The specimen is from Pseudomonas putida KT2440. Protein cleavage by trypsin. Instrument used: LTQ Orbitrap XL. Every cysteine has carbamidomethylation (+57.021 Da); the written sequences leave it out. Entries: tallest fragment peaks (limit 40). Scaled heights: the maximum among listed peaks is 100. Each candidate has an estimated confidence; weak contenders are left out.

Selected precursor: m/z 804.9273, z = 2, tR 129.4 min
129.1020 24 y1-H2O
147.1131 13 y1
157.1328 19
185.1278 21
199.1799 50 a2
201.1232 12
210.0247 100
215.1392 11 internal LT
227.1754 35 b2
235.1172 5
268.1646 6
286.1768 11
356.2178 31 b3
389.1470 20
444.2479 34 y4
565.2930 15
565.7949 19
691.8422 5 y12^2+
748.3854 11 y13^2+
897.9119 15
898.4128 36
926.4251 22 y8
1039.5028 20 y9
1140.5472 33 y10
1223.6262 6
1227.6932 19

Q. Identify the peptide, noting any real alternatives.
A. LLELTLTDHEPAEK
P(correct): 0.99

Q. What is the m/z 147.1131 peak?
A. The identity of the m/z 147.1131 peak is y1: the last residue (K), charge 1+.

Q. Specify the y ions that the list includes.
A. y1, y4, y8, y9, y10, y12 and y13.

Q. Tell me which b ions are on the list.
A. b2 and b3.

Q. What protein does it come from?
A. Succinylglutamate desuccinylase (astE, Q88EI7), residues 7 to 20.